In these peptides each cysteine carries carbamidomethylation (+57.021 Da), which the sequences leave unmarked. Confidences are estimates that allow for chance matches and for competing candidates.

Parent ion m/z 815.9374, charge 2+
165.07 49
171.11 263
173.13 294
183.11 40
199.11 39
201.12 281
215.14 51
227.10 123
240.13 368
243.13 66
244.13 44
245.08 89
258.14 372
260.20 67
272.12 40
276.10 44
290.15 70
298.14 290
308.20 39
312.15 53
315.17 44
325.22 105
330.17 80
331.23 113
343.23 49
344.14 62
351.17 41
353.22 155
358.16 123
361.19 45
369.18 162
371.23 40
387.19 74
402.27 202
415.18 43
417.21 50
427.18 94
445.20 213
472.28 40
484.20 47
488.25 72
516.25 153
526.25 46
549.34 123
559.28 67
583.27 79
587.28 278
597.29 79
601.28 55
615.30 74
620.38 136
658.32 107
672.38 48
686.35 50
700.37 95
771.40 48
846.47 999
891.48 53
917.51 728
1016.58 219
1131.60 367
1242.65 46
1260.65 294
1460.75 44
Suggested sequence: GISLEDVAPEAFAALK
Probability correct: 99%
Other candidates: none
Precursor error: -0.7 ppm
Share of listed intensity explained: 81%
Bonds covered: 12 of 15
Assigned peaks:
171.11,b2
173.13,internal-IS-CO
183.11,internal-IS-H2O
199.11,internal-PE-CO
201.12,internal-IS
215.14,internal-LE-CO
227.10,internal-PE
240.13,b3-H2O
243.13,internal-LE
245.08,internal-ED
258.14,b3
260.20,y2
290.15,internal-AFA
298.14,internal-APE
312.15,internal-SLE-H2O
330.17,internal-SLE
331.23,y3
343.23,a4
344.14,internal-EDV
353.22,b4-H2O
358.16,internal-LED
361.19,internal-AFAA
369.18,internal-APEA
371.23,b4
402.27,y4
516.25,internal-PEAFA
549.34,y5
587.28,internal-PEAFAA
597.29,b6-H2O
615.30,b6
620.38,y6
846.47,y8
917.51,y9
1016.58,y10
1131.60,y11
1242.65,y12-H2O
1260.65,y12
1460.75,y14

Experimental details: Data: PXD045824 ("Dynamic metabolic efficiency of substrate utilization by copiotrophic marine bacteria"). Species in the dataset: Alteromonas macleodii and Ruegeria pomeroyi DSS-3. Sample conditions: strain: DSS-3; material: cells; medium: acetate. Digested with trypsin. Acquisition was done on Orbitrap Fusion.